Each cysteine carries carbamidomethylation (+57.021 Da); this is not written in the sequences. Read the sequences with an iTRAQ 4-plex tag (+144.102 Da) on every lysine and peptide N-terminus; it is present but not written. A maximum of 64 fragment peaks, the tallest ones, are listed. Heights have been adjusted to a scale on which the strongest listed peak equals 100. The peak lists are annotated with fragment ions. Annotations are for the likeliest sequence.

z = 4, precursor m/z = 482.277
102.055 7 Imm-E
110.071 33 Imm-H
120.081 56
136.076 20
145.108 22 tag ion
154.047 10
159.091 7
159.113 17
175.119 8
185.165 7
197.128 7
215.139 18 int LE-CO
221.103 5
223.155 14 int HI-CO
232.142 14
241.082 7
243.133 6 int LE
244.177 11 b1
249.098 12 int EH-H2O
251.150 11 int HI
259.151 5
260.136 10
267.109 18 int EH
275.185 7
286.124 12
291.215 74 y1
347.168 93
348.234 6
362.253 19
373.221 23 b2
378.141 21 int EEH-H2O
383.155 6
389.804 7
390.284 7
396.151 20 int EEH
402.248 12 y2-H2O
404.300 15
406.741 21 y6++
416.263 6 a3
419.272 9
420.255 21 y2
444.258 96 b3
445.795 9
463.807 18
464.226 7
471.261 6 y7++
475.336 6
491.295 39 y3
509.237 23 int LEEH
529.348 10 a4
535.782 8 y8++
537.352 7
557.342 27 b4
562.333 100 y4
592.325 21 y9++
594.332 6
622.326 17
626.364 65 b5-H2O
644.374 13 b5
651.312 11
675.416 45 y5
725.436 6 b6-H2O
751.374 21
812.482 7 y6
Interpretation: VEALSVLEEHIAAEK (confidence 99%)
Formula: C80[13C]6H144N20[15N]2O27
Calculated monoisotopic mass: 1925.0713 Da
Intensity explained: 64%
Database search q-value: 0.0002
From protein: Adenylate kinase 9 (Ak9, G3UYQ4)
Position in protein: 60-74
Protein's organism: Mus musculus
Residues the ladder does not order: none

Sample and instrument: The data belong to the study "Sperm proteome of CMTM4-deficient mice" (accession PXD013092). Organism(s): Mus musculus. Digest: trypsin. What were the spectra measured on? Q Exactive.